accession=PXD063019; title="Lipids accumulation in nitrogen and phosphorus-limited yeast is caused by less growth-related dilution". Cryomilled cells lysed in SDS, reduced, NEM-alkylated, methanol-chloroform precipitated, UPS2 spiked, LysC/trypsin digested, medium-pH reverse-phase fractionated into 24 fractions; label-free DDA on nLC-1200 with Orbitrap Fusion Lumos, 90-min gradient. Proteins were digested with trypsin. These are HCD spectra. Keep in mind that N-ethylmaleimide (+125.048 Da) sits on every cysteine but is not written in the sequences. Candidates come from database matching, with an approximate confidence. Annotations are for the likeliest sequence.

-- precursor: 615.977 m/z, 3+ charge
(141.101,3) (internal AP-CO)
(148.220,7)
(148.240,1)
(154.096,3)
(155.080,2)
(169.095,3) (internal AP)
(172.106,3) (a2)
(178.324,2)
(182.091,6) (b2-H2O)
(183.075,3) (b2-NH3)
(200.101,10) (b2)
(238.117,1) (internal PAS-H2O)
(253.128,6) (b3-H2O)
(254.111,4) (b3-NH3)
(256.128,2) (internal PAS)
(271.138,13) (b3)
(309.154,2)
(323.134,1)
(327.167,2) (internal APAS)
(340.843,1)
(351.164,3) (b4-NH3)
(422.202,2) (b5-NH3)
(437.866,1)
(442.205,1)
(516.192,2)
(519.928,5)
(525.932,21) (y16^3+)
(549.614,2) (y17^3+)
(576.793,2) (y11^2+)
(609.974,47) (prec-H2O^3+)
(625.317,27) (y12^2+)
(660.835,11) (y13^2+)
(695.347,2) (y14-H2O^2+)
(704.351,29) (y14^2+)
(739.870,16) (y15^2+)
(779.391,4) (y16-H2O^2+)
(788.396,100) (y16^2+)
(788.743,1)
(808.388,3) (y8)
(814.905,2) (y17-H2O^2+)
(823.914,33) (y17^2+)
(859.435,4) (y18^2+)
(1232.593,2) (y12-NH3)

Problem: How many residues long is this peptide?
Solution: It has 19 residues.

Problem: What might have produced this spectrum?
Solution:
1. QAAPASAPSTRPSSAGFSR | 99%